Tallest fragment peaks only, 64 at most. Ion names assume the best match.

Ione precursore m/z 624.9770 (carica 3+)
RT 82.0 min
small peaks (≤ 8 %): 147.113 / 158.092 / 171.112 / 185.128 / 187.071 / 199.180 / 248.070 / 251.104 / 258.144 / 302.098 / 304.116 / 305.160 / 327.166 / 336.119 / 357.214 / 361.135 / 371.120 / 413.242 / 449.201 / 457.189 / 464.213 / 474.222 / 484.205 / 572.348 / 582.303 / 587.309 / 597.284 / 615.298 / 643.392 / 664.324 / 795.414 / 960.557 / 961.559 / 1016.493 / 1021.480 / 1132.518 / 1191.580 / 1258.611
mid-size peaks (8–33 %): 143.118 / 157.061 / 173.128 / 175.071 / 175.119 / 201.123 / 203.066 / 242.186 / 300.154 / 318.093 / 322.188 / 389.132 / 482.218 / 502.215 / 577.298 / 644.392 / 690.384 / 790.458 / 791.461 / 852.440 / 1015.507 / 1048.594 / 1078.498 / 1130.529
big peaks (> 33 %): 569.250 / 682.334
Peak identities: 175.12 = y1 +R, 322.19 = y2 +F, 482.22 = y3 +C[Carbamidomethyl], 569.25 = y4 +S, 682.33 = y5 +L, 795.41 = y6 +L, 852.44 = y7 +G, 1015.51 = y8 +Y, 1130.53 = y9 +N[Deamidated], 1258.61 = y10 +K, 203.07 = b2 +SD, 318.09 = b3 +D, 389.13 = b4 +A, 502.22 = b5 +L, 615.30 = b6 +L, 1021.48 = b9 +KN[Deamidated]Y, 1078.50 = b10 +G, 1191.58 = b11 +L, 158.09 = y1-NH3, 305.16 = y2-NH3, 664.32 = y5-H2O, 371.12 = b4-H2O, 484.21 = b5-H2O, 597.28 = b6-H2O, 175.07 = a2, 361.14 = a4, 474.22 = a5, 143.12 = int(GL-CO), 171.11 = int(GL), 173.13 = int(LS-CO), 185.13 = int(AL), 187.07 = int(DA), 201.12 = int(LS), 242.19 = int(LK), 248.07 = int(SC[Carbamidomethyl]), 300.15 = int(DAL), 302.10 = int(DDA), 336.12 = int(N[Deamidated]YG), 357.21 = int(LKN[Deamidated]), 413.24 = int(DALL), 449.20 = int(N[Deamidated]YGL), 464.21 = int(KN[Deamidated]YG)
Peptide call: SDDALLKN[Deamidated]YGLLSC[Carbamidomethyl]FR
Conf.: strong
Other candidates: none in contention
Elemental formula: C82H129N21O27S
Calculated monoisotopic mass: 1871.9087 Da
Precursor mass error: +0.2 ppm
Precursor neutral mass: 1871.909 Da
Order not shown by the fragments: S1-D2

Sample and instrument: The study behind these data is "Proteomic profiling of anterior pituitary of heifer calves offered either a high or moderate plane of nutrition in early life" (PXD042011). The specimen is from Bos taurus. Sample details: material: anterior pituitary; time: 21 weeks of age. The protein sample was treated with trypsin for digestion. Instrument: Q Exactive HF; fragmentation: HCD.